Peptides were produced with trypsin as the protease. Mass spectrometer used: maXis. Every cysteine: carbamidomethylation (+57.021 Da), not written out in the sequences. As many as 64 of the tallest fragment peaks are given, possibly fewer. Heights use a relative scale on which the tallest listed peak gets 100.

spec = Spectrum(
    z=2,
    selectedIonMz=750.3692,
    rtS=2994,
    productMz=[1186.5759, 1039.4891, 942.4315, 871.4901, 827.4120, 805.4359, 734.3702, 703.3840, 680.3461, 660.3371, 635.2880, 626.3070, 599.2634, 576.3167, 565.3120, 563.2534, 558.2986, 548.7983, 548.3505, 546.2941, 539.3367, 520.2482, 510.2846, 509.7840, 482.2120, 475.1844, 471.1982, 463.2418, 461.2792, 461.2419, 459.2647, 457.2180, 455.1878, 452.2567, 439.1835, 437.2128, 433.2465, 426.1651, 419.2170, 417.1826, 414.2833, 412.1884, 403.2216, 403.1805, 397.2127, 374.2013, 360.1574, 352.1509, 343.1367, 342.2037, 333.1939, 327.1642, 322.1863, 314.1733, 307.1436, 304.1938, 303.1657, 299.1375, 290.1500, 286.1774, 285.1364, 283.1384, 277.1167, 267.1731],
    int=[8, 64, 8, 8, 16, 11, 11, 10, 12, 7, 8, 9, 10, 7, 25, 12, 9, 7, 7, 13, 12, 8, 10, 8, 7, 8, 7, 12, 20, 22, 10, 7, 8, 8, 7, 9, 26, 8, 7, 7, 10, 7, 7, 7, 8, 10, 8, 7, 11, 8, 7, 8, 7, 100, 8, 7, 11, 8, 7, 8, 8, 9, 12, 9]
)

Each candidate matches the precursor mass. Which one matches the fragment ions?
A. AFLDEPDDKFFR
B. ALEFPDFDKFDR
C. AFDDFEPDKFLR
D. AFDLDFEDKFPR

(B)
Count the b and y ions that match: 2 for A, 12 for B, 0 for C and 0 for D.

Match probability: 99%
Explained peaks:
- 290.1500: y2+
- 437.2128: y3+
- 565.3120: y4+
- 680.3461: y5+
- 827.4120: y6+
- 942.4315: y7+
- 1039.4891: y8+
- 520.2482: y8++
- 1186.5759: y9+
- 314.1733: b3+
- 461.2419: b4+
- 558.2986: b5+
- 286.1774: a3+
- 433.2465: a4+
- 360.1574: FPD internal
- 475.1844: PDFD internal